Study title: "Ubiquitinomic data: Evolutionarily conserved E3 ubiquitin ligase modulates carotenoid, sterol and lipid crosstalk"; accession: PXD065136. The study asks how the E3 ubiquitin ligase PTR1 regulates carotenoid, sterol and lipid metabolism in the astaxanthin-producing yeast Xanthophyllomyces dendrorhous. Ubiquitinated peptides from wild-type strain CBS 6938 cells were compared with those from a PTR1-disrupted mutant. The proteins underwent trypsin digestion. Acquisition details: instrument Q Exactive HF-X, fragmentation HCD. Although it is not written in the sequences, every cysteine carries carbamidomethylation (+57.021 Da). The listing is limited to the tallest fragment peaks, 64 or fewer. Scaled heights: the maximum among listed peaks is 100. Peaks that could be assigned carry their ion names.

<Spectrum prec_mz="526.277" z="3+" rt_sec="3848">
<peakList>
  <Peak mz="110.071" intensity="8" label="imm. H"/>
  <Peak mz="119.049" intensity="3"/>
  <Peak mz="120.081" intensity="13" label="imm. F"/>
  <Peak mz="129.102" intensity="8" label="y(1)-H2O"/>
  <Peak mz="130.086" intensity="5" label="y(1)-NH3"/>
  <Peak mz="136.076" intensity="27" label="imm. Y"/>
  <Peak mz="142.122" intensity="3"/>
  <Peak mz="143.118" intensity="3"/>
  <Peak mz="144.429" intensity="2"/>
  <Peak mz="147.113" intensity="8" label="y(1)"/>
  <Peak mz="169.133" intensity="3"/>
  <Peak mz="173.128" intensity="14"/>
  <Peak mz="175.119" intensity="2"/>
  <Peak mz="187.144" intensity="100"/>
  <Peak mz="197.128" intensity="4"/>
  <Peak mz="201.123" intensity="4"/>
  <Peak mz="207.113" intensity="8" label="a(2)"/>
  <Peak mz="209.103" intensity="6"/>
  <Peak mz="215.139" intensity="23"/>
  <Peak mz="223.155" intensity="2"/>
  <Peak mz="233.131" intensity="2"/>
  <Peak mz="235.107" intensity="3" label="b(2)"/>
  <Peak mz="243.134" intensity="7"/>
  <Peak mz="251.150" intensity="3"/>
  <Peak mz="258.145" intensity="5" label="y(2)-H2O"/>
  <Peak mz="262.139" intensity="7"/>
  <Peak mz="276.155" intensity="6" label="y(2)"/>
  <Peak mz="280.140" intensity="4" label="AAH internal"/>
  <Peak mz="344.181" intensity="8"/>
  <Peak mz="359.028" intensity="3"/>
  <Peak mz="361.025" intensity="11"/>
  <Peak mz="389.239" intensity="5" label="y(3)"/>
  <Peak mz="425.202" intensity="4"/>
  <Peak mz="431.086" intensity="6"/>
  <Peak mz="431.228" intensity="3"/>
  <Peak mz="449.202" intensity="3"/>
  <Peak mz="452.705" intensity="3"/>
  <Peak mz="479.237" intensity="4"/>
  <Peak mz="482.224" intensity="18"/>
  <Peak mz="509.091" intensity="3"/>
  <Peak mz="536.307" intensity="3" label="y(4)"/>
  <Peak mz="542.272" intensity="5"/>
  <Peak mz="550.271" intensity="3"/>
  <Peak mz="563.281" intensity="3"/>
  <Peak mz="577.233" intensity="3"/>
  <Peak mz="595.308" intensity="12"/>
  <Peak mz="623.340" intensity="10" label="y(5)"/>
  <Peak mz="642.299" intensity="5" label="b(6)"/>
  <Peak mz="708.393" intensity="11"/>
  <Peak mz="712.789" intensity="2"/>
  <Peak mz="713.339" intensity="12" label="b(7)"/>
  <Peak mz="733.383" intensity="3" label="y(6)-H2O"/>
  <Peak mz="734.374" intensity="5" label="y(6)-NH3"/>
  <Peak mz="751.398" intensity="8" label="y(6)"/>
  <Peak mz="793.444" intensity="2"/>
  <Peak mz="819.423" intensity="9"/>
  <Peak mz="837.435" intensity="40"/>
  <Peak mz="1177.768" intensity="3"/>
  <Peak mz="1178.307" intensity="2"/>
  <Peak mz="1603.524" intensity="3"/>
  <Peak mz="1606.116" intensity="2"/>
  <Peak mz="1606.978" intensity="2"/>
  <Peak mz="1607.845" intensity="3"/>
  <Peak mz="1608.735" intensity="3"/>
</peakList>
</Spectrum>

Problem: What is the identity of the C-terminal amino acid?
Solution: Residue: lysine (K).

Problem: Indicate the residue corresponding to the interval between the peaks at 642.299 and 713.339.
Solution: The residue mass of alanine (A) is 71.037, which matches the gap of 71.040.

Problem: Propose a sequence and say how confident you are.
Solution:
1) YAAHAQALQSFIEK [confident]

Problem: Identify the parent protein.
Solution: Protein transport protein SEC31 (A0A0F7SQD3), residues 877 to 890.

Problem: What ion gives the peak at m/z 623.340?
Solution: Ion y(5) is the peak at m/z 623.340: the last 5 residues (SFIEK), charge 1+.

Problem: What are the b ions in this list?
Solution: b2, b6 and b7.

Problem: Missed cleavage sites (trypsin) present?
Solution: None were missed.